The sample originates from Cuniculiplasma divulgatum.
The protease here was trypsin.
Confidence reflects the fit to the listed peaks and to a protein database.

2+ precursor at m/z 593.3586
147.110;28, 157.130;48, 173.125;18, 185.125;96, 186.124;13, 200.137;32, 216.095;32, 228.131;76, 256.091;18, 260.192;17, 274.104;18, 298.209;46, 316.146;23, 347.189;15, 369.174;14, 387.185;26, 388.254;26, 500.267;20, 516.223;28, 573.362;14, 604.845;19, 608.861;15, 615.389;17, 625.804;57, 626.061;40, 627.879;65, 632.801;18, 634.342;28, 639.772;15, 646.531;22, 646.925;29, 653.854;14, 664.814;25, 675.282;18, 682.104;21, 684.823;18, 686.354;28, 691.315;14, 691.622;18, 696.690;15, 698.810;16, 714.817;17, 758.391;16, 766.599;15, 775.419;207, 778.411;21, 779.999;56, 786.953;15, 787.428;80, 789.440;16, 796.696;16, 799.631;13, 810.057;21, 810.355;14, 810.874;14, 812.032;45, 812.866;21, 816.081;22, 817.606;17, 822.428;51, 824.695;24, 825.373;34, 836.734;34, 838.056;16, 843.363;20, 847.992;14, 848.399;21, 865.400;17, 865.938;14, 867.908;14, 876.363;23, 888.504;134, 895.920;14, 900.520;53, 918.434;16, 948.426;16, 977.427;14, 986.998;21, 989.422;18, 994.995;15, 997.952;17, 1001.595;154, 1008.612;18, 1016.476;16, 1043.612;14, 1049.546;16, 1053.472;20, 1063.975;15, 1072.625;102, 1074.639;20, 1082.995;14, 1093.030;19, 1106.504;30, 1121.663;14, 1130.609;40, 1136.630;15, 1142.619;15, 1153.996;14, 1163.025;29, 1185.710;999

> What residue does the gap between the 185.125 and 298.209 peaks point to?
The difference is 113.084, which corresponds to leucine or isoleucine (L/I), residue mass 113.084.

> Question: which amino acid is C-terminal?
Lysine (K)

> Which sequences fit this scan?
IALIDSALEIK (prob. 99%)

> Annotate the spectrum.
y2 260.192; y5 573.362; y7 775.419; y8 888.504; y9 1001.595; y10 1072.625; b2 185.125; b3 298.209; y7-NH3 758.391; prec 1185.710; internal DSA-H2O 256.091; internal DSA 274.104; internal IDSA 387.185

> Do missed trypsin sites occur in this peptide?
None were missed.